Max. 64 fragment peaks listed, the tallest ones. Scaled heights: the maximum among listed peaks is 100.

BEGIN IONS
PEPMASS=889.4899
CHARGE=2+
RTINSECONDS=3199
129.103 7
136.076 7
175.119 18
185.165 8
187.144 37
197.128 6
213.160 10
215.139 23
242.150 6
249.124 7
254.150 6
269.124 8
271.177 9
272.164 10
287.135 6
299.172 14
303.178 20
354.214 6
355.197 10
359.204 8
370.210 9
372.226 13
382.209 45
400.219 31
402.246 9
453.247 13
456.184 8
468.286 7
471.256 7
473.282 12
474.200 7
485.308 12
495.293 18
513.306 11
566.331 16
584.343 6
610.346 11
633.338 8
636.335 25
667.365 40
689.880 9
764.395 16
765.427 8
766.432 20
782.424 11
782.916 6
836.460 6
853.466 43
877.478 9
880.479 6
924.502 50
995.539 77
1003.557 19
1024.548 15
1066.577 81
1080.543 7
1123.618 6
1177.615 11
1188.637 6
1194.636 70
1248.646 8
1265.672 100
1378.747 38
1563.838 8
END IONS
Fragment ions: y1 (175.12), a2 (187.14), b2-18 (197.13), b2 (215.14), int(GAI) (242.15), b3-18 (254.15), b3 (272.16), int(LGGA) (299.17), y3 (303.18), a5 (372.23), b5-18 (382.21), b5 (400.22), y4 (402.25), y5 (473.28), a6 (485.31), b6-18 (495.29), b6 (513.31), b7-18 (566.33), b7 (584.34), y6 (610.35), y14^2 (633.34), y7 (667.37), y15^2 (689.88), b9-18 (765.43), y8 (766.43), y18^2 (782.42), b10-18 (836.46), y9 (853.47), prec-18^2 (880.48), y10 (924.50), y11 (995.54), y12 (1066.58), y13-17 (1177.62), y13 (1194.64), y14-17 (1248.65), y14 (1265.67), y15 (1378.75), y18 (1563.84)
Match: TLGGAIAQAAASVGHAVGAR
Estimated confidence: 99%
Competing matches: none in contention
Modified residues: none | Formula: C75H128N26O24 | Monoisotopic mass: 1776.9595 Da | Bonds covered: 16 of 19 | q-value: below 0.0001 | From protein: Pyruvate kinase (pykA, Q0RH54) | Residues: 351-370 | Precursor neutral mass: 1776.965 Da
Probably co-isolated: TLGEPSAVFLGAPGTYAK (2+, m/z 889.97): y6 (636.34), y8 (764.40), y9 (877.48), y10 (1024.55), y11 (1123.62)

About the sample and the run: Biological source: Frankia alni ACN14a. Recorded for this sample: strain: ACN14a. The digest was prepared with trypsin. Instrument of acquisition: Q Exactive.